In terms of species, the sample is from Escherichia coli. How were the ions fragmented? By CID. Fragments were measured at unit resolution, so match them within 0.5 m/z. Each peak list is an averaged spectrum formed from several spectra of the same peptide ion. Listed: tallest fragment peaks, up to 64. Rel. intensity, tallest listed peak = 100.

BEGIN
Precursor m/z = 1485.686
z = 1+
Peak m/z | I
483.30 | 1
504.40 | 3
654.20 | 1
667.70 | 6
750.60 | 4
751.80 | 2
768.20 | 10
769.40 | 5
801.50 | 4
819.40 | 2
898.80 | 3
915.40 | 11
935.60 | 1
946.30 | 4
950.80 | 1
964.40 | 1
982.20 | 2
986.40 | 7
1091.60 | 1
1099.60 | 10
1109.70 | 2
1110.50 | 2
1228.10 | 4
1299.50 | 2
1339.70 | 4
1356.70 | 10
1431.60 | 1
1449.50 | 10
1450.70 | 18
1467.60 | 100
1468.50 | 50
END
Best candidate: EGAELAFTYQNDK
Confidence in the match: firm, 99%
Modified residues: none
Elemental formula: C65H96N16O24
Intensity explained: 55%
Cleavages seen: 7 of 12
Organism: Escherichia coli
Residues whose order the peaks leave open: G2-E4, Y9-Q10, N11-K13
Ions assigned:
parent-H2O+	1467.60
y(7)+	915.40
y(12)+	1356.70
y(6)+	768.20
y(9)+	1099.60
y(8)+	986.40
b(8)-H2O+	801.50
b(10)+	1110.50
b(8)+	819.40